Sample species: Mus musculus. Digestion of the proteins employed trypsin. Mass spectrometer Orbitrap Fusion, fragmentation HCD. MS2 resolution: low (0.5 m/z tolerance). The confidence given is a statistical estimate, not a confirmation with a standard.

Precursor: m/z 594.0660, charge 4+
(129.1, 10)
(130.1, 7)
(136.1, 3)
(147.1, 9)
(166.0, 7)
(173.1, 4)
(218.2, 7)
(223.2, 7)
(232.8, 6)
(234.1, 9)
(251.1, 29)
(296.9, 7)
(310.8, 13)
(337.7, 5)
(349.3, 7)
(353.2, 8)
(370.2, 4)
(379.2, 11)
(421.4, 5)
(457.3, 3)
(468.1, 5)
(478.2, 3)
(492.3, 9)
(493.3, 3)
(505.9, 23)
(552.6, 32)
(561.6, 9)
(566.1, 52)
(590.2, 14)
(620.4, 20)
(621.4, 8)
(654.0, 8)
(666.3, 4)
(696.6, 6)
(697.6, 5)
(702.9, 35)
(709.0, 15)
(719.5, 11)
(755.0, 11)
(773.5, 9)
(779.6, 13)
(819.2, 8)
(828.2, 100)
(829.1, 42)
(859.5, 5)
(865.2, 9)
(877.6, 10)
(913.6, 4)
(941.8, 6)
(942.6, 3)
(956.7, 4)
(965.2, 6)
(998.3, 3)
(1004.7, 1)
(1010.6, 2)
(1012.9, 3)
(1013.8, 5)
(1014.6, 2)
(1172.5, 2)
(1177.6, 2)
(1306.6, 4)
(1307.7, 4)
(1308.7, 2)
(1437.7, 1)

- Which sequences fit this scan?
  #1 LHQLQVPTKRPTDYFAEMAK | very high, 99%

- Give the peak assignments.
  y1 147.1 | y2 218.2 | y3 349.3 | y4 478.2 | y7 859.5 | y10 1172.5 | y13^2 779.6 | y14^2 828.2 | y14^3 552.6 | y15^2 877.6 | y16^2 941.8 | y17^2 998.3 | b2 251.1 | b3 379.2 | b4 492.3 | b5 620.4 | b5^2 310.8 | b6 719.5 | b13^3 505.9 | b17^2 1012.9 | y1-18 129.1 | y14-18^2 819.2 | b2-17 234.1 | a2 223.2 | imm. Y 136.1 | b4 M+1 493.3 | b5 M+1 621.4

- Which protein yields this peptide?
  Probable rRNA-processing protein EBP2 (Ebna1bp2, Q9D903), residues 123 to 142.